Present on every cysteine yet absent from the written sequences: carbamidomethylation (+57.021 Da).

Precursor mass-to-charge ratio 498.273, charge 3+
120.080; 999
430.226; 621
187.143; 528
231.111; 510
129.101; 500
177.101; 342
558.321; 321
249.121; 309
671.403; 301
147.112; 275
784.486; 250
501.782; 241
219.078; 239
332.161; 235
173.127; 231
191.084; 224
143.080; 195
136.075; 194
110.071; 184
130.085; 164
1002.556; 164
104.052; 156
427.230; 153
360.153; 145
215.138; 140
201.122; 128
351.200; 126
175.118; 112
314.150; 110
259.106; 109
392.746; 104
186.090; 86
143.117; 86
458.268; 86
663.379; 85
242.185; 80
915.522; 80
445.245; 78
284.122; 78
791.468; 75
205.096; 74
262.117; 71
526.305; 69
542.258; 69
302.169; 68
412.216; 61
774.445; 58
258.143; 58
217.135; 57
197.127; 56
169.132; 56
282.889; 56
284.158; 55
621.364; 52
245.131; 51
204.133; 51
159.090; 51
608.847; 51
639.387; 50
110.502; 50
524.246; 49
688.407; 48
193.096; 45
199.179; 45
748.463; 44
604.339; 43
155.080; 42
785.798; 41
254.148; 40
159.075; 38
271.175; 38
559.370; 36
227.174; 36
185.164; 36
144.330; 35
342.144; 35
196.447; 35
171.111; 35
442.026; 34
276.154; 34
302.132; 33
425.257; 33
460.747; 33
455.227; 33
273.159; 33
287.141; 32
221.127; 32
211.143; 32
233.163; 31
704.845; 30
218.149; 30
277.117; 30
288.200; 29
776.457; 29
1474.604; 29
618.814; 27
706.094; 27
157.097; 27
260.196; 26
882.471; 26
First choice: EFTLSMLLKPGEK [almost certain]
Modifications: none
Elemental formula: C68H113N15O20S
Calculated mass: 1491.8007 Da
Matched intensity: 49%
Protein match: Splicing factor proline/glutamine-rich (sfpq, A0A671YVS8)
Position in protein: 265-277
Observed mass: 1491.797 Da
Residues the ladder does not order: E1-F2, T3-L4, P10-G11
Assigned peaks:
104.052: imm(M)
120.080: imm(F)
129.101: y1-H2O
130.085: y1-NH3
147.112: y1
249.121: a2
258.143: y2-H2O
259.106: b2-H2O
276.154: y2
277.117: b2
284.122: internal PGE
284.158: internal TLS-H2O
302.169: internal TLS
314.150: internal LSM-H2O
332.161: internal LSM
360.153: b3-H2O
392.746: y7++
412.216: y4-H2O
430.226: y4
445.245: internal LSML
458.268: y8++
501.782: y9++
558.321: y5
608.847: y11++
671.403: y6
784.486: y7
915.522: y8
1002.556: y9

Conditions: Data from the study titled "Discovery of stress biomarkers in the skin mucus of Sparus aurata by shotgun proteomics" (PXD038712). Material from Sparus aurata was analysed. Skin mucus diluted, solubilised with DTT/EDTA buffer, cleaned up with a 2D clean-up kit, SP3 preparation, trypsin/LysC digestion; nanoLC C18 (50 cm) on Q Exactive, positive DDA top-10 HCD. Conditions of this sample: material: skin mucus; treatment: repeated net-handling. Protease: trypsin. Instrument = Q Exactive.